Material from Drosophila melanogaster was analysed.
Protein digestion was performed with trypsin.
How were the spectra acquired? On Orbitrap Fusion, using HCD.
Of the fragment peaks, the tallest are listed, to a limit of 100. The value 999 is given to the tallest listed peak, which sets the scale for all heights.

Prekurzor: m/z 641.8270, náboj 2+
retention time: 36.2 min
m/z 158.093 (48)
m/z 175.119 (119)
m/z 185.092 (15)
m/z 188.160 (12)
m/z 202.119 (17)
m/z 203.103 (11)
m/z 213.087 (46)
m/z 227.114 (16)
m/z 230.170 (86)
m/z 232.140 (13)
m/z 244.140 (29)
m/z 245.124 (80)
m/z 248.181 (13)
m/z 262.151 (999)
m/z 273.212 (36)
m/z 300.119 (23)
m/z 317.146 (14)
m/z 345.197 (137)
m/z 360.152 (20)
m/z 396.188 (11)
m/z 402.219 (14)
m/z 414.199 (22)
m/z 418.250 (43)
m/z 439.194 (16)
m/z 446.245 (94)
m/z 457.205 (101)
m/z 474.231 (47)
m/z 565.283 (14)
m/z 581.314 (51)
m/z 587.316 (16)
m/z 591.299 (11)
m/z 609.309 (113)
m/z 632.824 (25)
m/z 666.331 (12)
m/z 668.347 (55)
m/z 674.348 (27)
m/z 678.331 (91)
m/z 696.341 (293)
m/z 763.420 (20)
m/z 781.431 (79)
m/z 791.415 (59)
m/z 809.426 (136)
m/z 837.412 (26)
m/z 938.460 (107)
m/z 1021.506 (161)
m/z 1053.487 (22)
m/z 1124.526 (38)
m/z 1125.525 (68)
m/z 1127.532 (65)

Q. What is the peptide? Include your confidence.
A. (tmt)-DTYSLPDSR (99%)

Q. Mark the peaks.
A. {"158.093": "y1-NH3", "175.119": "y1", "185.092": "int(PD-CO)", "213.087": "int(PD)", "230.170": "intact tag", "244.140": "y2-H2O", "245.124": "y2-NH3", "262.151": "y2", "300.119": "int(PDS)", "345.197": "b1", "360.152": "y3-NH3", "418.250": "a2", "446.245": "b2", "457.205": "y4-NH3", "474.231": "y4", "581.314": "a3", "587.316": "y5", "591.299": "b3-H2O", "609.309": "b3", "632.824": "prec-H2O²⁺", "668.347": "a4", "674.348": "y6", "678.331": "b4-H2O", "696.341": "b4", "781.431": "a5", "791.415": "b5-H2O", "809.426": "b5", "837.412": "y7", "938.460": "y8", "1021.506": "b7"}